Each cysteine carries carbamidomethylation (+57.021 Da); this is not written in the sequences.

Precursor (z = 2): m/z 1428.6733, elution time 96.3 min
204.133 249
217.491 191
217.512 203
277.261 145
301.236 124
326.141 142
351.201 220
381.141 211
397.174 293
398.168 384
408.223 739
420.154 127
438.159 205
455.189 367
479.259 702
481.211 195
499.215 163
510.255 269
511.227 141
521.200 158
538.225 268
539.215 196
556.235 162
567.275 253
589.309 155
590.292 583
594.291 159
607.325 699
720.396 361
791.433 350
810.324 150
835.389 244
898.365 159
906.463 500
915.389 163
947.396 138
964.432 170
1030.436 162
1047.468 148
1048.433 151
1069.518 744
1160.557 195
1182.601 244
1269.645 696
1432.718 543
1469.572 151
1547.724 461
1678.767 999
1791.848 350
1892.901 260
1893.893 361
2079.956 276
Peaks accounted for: 1678.767 -> y15, 1069.518 -> y10, 408.223 -> y4, 479.259 -> y5, 607.325 -> y6, 1269.645 -> y12, 590.292 -> y6-NH3, 1432.718 -> y13, 906.463 -> y9, 1547.724 -> y14, 398.168 -> int. PNGE, 1893.893 -> y17 M+1, 720.396 -> y7, 1791.848 -> y16, 791.433 -> y8, 397.174 -> b4, 510.255 -> b5, 1892.901 -> y17, 567.275 -> b6, 204.133 -> y2, 1182.601 -> y11, 835.389 -> b9, 351.201 -> y3, 1160.557 -> b12-H2O, 964.432 -> b10, 499.215 -> int. PNGET, 1047.468 -> b11-H2O, 947.396 -> b10-NH3
Candidate peptides: {"(pyro)-QLDGLGPNGETIMDYSIYDAIQAGFGK": "99%"}
Chemical formula: C127H190N30O43S; Calculated mass: 2855.3324 Da; Explained intensity: 72%; Neutral mass: 2855.332 Da; Residues the ladder does not order: Q1-G4, P7-G9, G26-K27

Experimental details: This sample is of Segatella baroniae B14 origin. Experimental condition: strain: B14; material: cells; medium: M2-B. The proteins were cleaved with trypsin. Spectra were recorded on Q Exactive HF using HCD fragmentation.